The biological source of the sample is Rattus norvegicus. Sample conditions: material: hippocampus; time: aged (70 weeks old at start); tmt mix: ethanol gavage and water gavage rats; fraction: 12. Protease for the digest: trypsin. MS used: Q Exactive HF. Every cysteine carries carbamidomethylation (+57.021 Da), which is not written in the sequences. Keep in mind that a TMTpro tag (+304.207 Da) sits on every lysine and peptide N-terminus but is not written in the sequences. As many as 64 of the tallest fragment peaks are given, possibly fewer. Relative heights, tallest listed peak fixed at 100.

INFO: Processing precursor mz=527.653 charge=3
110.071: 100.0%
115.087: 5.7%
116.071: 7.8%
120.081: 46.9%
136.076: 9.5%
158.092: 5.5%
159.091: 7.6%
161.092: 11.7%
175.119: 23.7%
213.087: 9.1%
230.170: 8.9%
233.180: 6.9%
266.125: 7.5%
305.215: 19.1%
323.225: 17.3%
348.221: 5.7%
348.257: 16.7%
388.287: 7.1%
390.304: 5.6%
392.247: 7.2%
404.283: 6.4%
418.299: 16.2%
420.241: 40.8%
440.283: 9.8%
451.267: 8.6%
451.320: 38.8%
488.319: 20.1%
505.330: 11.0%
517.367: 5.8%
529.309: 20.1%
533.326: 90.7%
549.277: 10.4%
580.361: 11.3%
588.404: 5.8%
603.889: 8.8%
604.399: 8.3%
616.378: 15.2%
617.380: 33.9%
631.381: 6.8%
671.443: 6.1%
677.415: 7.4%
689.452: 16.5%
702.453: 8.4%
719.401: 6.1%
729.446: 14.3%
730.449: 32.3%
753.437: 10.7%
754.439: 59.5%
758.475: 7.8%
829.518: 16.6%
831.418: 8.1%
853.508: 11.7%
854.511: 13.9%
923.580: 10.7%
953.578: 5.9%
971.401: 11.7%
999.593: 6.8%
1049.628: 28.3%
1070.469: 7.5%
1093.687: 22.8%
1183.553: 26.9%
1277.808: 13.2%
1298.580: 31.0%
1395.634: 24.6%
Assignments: 175.119 = y1; 488.319 = y4; 616.378 = y5; 753.437 = y6; 420.241 = b1; 533.326 = b2; 729.446 = b4; 158.092 = y1-NH3; 392.247 = a1; 505.330 = a2; 110.071 = imm(H); 305.215 = intact tag
Proposed peptides:
  DIPVVHQLLSR (confidence 0.99)
Elemental formula: C65[13C]7H122N18[15N]2O19; Share of listed intensity explained: 32%; Protein match: Glycylpeptide N-tetradecanoyltransferase 1 (Nmt1, Q8K1Q0); Observed mass: 1579.937 Da